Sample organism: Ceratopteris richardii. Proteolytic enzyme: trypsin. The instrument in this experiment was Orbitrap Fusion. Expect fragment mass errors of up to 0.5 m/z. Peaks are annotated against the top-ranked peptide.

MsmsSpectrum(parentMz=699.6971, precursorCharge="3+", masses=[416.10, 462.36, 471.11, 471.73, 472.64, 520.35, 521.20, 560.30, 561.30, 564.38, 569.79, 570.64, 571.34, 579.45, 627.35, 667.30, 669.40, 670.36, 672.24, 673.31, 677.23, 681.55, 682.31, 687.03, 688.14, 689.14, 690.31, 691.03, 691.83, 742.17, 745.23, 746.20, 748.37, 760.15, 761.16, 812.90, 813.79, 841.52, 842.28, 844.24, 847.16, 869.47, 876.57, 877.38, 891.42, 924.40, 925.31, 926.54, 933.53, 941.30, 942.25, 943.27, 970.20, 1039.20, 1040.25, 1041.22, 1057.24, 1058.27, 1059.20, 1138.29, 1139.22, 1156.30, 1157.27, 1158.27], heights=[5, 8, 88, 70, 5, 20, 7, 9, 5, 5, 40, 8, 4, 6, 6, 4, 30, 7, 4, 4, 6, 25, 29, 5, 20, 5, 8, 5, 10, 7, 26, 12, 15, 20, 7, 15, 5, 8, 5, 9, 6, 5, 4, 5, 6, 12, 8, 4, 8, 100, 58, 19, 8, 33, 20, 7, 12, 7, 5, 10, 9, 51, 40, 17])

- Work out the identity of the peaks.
  560.30 -> y5; 688.14 -> y6; 745.23 -> y7; 844.24 -> y8; 941.30 -> y9; 471.11 -> y9++; 669.40 -> y13++; 416.10 -> b5; 760.15 -> b9; 970.20 -> b11; 1057.24 -> b12; 1156.30 -> b13; 742.17 -> b9-H2O; 569.79 -> b13-H2O++; 924.40 -> b20-H2O++; 746.20 -> y7 iso1; 761.16 -> b9 iso1; 942.25 -> y9 iso1; 1058.27 -> b12 iso1; 1157.27 -> b13 iso1

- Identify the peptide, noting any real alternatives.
  GMGAVDTGAPLSVPVGQNTLGR 99%

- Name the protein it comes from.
  ATP synthase subunit beta (KP509_09G048700, A0A8T2UAB2), residues 86 to 107; the same sequence is also encoded elsewhere (other genes: 3).

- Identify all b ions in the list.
  b5, b9, b11, b12 and b13.

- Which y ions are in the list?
  y5, y6, y7, y8, y9 and y13.